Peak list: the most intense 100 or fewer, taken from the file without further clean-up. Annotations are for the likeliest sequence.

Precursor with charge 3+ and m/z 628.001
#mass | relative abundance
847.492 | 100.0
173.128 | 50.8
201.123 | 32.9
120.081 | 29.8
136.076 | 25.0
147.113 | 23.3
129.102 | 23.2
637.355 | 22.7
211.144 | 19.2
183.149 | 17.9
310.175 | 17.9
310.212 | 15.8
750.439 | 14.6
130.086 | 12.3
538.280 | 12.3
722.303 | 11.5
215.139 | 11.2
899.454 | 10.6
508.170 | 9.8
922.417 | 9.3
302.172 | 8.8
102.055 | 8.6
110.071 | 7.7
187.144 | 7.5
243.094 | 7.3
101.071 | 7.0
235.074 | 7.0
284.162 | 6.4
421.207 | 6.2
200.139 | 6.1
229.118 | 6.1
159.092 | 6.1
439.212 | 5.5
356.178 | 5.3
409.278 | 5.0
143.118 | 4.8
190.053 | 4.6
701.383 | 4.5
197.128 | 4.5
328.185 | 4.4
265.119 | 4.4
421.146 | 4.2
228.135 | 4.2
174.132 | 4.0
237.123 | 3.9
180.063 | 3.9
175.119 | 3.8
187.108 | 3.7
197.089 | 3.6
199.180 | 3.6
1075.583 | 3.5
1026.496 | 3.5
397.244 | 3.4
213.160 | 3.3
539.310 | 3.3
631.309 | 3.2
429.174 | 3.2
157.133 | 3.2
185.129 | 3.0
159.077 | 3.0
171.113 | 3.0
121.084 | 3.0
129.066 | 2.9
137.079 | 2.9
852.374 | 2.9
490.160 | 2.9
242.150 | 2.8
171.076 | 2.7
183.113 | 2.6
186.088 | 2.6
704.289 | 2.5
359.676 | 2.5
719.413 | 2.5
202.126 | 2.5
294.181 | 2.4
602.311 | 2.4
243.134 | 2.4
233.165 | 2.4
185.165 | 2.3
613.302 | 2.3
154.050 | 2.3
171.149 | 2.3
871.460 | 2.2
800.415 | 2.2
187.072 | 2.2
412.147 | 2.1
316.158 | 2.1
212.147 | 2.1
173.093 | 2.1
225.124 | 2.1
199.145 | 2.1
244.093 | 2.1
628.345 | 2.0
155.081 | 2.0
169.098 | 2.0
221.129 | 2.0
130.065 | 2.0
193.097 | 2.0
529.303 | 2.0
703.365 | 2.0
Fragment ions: 147.113 y_1, 310.175 y_2, 637.355 y_5, 750.439 y_6, 847.492 y_7, 201.123 b_2, 302.172 b_3, 922.417 b_9, 129.102 y_1-18, 130.086 y_1-17, 421.207 y_3-18, 529.303 y_9-18^2, 183.113 b_2-18, 284.162 b_3-18, 397.244 b_4-18, 631.309 b_6-18, 173.128 a_2, 159.077 internal-SA, 171.149 internal-VV-28, 183.149 internal-IP-28, 185.165 internal-LV-28, 187.072 internal-AD, 187.144 internal-TL-28, 197.128 internal-TL-18, 199.145 internal-VV, 211.144 internal-IP, 213.160 internal-LV, 215.139 internal-TL, 229.118 internal-DI, 235.074 internal-SM[+15.9949], 310.212 internal-PLV, 328.185 internal-VVE, 409.278 internal-PLVV, 701.383 internal-PLVVEY, 102.055 imm(E), 136.076 imm(Y), 137.079 imm(Y)+i, 174.132 a_2+i, 202.126 b_2+i, 212.147 internal-IP+i
Best match: TVTLSM[+15.9949]SADIPLVVEYK, probability 99%
Molecular formula: C84H140N18O28S; Explained intensity: 66%; From protein: Proliferating cell nuclear antigen (pcna, Q9PTP1); Organism: Danio rerio; Neutral mass: 1880.981 Da

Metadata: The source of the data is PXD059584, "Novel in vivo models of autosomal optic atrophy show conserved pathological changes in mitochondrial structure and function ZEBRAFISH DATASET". The sample derives from Danio rerio. The digestion used trypsin. Measurements were performed with Q Exactive as the instrument. Processing: isotope clusters collapsed and converted to charge 1; other peaks left as measured.